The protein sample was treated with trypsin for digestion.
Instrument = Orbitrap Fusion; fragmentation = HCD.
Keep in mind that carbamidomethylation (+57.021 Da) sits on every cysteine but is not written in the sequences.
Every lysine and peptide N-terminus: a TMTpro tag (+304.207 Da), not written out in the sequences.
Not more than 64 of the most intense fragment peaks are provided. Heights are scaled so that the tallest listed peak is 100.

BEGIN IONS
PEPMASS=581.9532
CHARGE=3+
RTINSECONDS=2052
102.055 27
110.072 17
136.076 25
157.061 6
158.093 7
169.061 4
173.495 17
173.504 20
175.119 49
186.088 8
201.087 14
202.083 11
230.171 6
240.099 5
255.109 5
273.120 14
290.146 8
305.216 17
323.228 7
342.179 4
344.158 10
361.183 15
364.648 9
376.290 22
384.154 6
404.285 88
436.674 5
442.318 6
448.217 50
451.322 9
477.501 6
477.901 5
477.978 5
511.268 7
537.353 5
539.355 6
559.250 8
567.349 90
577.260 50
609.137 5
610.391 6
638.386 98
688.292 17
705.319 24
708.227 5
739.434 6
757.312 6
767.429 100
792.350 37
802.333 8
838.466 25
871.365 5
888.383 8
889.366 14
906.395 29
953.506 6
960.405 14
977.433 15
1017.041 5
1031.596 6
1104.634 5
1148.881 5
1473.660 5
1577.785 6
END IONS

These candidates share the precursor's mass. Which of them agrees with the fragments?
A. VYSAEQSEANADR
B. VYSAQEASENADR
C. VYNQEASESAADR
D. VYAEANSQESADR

Option: D; peptide: VYAEANSQESADR. Matching the b and y ions to the spectrum gives 5 for A, 5 for B, 5 for C and 14 for D.

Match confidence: 0.99
Fragment matches: E immonium at 102.06 | Y immonium at 136.08 | y1-NH3 at 158.09 | y1 at 175.12 | AN internal at 186.09 | AE internal at 201.09 | NS internal at 202.08 | y2-NH3 at 273.12 | y2 at 290.15 | tag ion at 305.22 | y3-NH3 at 344.16 | y3 at 361.18 | a1 at 376.29 | b1 at 404.29 | y4 at 448.22 | a2 at 539.36 | y5-H2O at 559.25 | b2 at 567.35 | y5 at 577.26 | a3 at 610.39 | b3 at 638.39 | y6-NH3 at 688.29 | y6 at 705.32 | a4 at 739.43 | b4 at 767.43 | y7 at 792.35 | b5 at 838.47 | y8-H2O at 888.38 | y8-NH3 at 889.37 | y8 at 906.40 | y9-NH3 at 960.41 | y9 at 977.43